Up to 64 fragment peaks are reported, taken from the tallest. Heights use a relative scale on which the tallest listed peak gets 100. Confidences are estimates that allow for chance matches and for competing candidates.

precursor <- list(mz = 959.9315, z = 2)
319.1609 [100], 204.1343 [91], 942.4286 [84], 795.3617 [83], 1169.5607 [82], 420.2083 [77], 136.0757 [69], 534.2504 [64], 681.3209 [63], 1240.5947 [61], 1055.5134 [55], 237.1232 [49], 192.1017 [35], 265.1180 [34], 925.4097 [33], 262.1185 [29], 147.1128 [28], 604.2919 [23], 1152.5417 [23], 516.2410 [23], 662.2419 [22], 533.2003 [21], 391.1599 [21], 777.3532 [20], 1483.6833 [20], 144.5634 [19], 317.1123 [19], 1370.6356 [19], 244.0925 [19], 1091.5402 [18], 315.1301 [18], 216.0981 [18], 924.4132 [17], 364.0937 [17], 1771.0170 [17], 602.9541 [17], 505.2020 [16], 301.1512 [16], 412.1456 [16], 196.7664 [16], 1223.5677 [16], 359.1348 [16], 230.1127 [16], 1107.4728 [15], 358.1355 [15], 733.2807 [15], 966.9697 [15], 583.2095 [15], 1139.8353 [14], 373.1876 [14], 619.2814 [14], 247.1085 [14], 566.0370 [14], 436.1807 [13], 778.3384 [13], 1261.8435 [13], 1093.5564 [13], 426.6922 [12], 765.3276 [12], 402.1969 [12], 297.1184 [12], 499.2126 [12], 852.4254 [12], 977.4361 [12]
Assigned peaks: 136.08 -> Y immonium, 147.11 -> y1, 204.13 -> y2, 216.10 -> internal NT, 237.12 -> a2, 244.09 -> internal NE, 247.11 -> b2-H2O, 262.12 -> internal FN, 265.12 -> b2, 297.12 -> internal NEA-H2O, 301.15 -> y3-H2O, 315.13 -> internal NEA, 319.16 -> y3, 358.14 -> internal NNE, 402.20 -> y4-H2O, 420.21 -> y4, 436.18 -> b4, 516.24 -> y5-H2O, 533.20 -> b5-NH3, 534.25 -> y5, 662.24 -> b6-NH3, 681.32 -> y6, 733.28 -> b7-NH3, 777.35 -> y7-H2O, 778.34 -> y7-NH3, 795.36 -> y7, 924.41 -> y8-H2O, 925.41 -> y8-NH3, 942.43 -> y8, 977.44 -> b9, 1055.51 -> y9, 1107.47 -> b10-NH3, 1169.56 -> y10, 1223.57 -> y11-NH3, 1240.59 -> y11, 1483.68 -> y13
Putative peptide: YTGNNEANLFNFNTN[+0.9840]GK
Match probability: 0.99
Molecular formula: C83H119N23O30 | Calculated monoisotopic mass: 1917.8493 Da | Explained intensity: 74% | Bond coverage: 13 of 16 | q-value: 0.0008 | Measured neutral mass: 1917.848 Da

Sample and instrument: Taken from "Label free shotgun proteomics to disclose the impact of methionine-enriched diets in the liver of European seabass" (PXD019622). Biological source: Dicentrarchus labrax. Sample details: material: liver; time: 85 days of feeding. enzyme=trypsin. Mass spectrometer: Q Exactive.